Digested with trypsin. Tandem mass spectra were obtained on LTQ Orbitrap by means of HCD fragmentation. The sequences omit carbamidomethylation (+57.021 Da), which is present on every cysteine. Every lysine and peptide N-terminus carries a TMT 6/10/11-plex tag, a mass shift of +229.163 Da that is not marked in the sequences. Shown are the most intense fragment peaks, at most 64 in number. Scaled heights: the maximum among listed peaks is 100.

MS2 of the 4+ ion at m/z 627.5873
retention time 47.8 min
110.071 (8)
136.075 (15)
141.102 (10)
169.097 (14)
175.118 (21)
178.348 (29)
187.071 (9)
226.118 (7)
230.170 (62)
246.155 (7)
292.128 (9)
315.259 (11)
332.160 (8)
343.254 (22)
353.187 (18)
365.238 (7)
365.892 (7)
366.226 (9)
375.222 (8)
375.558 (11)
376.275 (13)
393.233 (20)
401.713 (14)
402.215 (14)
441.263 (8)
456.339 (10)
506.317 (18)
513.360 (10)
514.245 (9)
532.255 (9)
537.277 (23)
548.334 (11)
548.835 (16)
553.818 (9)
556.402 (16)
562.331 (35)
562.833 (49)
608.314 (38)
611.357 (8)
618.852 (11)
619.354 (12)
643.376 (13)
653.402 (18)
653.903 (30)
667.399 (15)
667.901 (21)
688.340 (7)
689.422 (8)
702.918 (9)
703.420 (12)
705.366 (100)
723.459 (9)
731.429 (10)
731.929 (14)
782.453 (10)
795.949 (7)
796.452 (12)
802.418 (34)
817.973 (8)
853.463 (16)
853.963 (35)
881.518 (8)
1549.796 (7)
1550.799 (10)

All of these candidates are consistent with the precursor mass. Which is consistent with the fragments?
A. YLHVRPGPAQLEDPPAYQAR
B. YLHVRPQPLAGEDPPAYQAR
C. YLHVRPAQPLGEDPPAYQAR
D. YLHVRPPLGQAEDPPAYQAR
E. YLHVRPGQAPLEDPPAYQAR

Answer: B, YLHVRPQPLAGEDPPAYQAR.

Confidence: confident
Ions assigned:
mz,ion
110.071,Imm-H
136.075,Imm-Y
141.102,int(PA-CO)
169.097,int(PA)
175.118,y(1)
187.071,int(GE)
226.118,int(PQ)
230.170,cleaved tag
246.155,y(2)
292.128,int(YQ)
332.160,int(PAY)
353.187,y(6)^2
365.238,a(1)
375.222,b(7)^3
375.558,b(7)^3 iso1
393.233,b(1)
401.713,y(7)^2
402.215,y(7)^2 iso1
441.263,b(5)-NH3^2
506.317,b(2)
537.277,y(4)
553.818,b(7)-NH3^2
562.331,b(7)^2
608.314,y(5)
643.376,b(3)
667.399,b(9)^2
667.901,b(9)^2 iso1
688.340,y(6)-NH3
702.918,b(10)^2
703.420,b(10)^2 iso1
705.366,y(6)
731.429,b(11)^2
731.929,b(11)^2 iso1
795.949,b(12)^2
796.452,b(12)^2 iso1
802.418,y(7)
853.463,b(13)^2
881.518,b(5)-NH3